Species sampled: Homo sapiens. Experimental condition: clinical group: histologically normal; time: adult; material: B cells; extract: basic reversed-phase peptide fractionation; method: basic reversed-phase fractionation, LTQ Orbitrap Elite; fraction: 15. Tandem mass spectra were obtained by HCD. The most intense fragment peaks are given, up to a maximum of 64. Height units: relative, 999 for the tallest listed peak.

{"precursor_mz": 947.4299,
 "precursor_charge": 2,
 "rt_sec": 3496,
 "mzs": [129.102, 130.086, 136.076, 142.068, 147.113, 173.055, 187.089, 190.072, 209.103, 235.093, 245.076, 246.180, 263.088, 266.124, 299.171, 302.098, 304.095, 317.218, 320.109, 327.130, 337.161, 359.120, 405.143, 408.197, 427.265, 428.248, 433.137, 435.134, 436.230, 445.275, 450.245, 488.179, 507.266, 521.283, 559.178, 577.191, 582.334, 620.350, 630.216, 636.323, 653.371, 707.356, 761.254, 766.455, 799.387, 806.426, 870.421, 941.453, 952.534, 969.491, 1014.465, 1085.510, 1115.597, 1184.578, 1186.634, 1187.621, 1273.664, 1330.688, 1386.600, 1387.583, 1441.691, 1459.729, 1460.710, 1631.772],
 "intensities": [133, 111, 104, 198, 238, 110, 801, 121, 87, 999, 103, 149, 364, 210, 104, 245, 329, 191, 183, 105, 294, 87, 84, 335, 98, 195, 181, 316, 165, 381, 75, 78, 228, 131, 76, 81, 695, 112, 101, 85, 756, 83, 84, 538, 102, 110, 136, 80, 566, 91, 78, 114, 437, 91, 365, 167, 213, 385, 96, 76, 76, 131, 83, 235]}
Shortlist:
#1 MMGDEGSAYWIAHQAVK, probability 99%
Modified residues: none
Calculated monoisotopic mass: 1892.8549 Da
Error: -5.1 ppm
Stretches of unproven order: none
Annotated peaks:
- y1-H2O, 129.102
- y1-NH3, 130.086
- Y immonium, 136.076
- y1, 147.113
- internal GD, 173.055
- internal AH, 209.103
- a2, 235.093
- b2-H2O, 245.076
- y2, 246.180
- b2, 263.088
- internal HQ, 266.124
- internal QAV, 299.171
- b3-H2O, 302.098
- internal MGD, 304.095
- y3, 317.218
- b3, 320.109
- internal AHQ, 337.161
- internal GDEG, 359.120
- internal AHQA, 408.197
- y4-H2O, 427.265
- y4-NH3, 428.248
- internal MGDE, 433.137
- b4, 435.134
- internal HQAV, 436.230
- y4, 445.275
- internal IAHQ, 450.245
- y5, 582.334
- y6, 653.371
- b8-H2O, 761.254
- y7, 766.455
- y8, 952.534
- y9, 1115.597
- y10, 1186.634
- y11, 1273.664
- y12, 1330.688
- y13, 1459.729
- y15, 1631.772